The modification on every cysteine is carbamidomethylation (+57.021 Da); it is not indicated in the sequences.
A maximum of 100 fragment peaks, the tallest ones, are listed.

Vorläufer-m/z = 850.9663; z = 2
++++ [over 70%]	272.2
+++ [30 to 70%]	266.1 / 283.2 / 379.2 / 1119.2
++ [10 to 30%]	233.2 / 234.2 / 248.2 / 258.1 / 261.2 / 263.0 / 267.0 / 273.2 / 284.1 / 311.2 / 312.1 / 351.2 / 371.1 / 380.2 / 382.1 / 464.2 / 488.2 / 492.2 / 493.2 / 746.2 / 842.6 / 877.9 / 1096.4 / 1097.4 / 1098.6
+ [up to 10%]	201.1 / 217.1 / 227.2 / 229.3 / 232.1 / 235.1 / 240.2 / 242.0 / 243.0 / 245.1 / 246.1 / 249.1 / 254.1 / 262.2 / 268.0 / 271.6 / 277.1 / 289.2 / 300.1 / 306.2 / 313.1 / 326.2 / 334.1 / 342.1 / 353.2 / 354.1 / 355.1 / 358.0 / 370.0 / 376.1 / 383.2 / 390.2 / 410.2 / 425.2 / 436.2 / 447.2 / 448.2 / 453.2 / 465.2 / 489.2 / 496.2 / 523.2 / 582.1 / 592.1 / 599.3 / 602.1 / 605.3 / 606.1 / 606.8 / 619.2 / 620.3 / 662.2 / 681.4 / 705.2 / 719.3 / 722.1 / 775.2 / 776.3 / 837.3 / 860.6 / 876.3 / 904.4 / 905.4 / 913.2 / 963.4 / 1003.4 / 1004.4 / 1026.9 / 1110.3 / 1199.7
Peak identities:
  272.2 y(2)+ +PR
  775.2 y(6)+
  904.4 y(7)+ +E
  258.1 b(2)+ +QE
  371.1 b(3)+ +L
  599.3 b(5)+ +VE
  254.1 y(2)-H2O+
  240.2 b(2)-H2O+
  353.2 b(3)-H2O+
  453.2 b(4)-NH3+
  582.1 b(5)-NH3+
  681.4 b(6)-NH3+
Best candidate: QELVEVVEFLKDPR (very strong)
Modified residues: none | Theoretical neutral mass: 1699.9145 Da | Mass error: +2.1 ppm | Bond coverage: 6 of 13 | Protein match: ATP-dependent zinc metalloprotease FtsH (ftsH, P37476) | Taxon: Bacillus subtilis | Measured neutral mass: 1699.918 Da | Residues the ladder does not order: Q1-E2, V4-E5, F9-D12, P13-R14

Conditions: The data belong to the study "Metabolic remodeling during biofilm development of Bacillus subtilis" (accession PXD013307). Sample from Bacillus subtilis subsp. subtilis NCIB 3610 = ATCC 6051 = DSM 10. Digestion enzyme: trypsin. Fragmentation mode: HCD. Fragments were measured at unit resolution, so match them within 0.5 m/z.